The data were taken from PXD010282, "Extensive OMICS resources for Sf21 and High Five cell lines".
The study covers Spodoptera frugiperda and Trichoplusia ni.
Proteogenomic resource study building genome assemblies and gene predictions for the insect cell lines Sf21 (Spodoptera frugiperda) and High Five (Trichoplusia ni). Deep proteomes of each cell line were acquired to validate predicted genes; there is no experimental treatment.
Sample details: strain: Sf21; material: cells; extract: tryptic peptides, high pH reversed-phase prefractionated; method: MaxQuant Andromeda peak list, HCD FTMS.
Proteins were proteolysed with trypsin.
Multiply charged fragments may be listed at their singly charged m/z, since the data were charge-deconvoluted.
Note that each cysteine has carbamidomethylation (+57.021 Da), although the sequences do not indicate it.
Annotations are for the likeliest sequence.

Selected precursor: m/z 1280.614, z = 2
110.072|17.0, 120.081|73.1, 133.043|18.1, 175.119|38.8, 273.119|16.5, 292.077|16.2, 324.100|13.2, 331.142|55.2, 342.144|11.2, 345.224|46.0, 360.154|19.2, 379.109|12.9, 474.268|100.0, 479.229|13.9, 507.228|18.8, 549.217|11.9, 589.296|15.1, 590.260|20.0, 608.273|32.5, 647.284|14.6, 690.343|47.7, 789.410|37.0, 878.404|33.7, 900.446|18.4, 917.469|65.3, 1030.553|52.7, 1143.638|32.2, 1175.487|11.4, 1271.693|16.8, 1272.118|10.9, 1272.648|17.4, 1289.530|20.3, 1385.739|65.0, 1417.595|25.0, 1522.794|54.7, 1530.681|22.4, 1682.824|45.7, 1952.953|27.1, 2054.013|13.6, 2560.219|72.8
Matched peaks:
- 175.119: y1
- 345.224: y3
- 474.268: y4
- 589.296: y5
- 690.343: y6
- 789.410: y7
- 917.469: y8
- 1030.553: y9
- 1143.638: y10
- 1271.693: y11
- 1385.739: y12
- 1522.794: y13
- 1682.824: y14
- 1952.953: y17
- 2054.013: y18
- 360.154: b3
- 507.228: b4
- 608.273: b5
- 878.404: b8
- 1175.487: b10
- 1289.530: b11
- 1417.595: b12
- 1530.681: b13
- 900.446: y8-NH3
- 342.144: b3-H2O
- 590.260: b5-H2O
- 647.284: b6-H2O
- 479.229: a4
- 1272.118: precursor-NH3 2+
- 2560.219: precursor
- 273.119: int. TGN
- 110.072: imm(H)
- 120.081: imm(F)
- 133.043: imm(C(cam))
Proposed peptide: (pyro)-QTFFTGNVCHNQLIQVTDEGIR
P(correct): 99%
Chemical formula: C111H170N32O36S
Calculated mass: 2559.2176 Da
Order not fixed by the main ion series: Q1-F3, G6-V8, G20-I21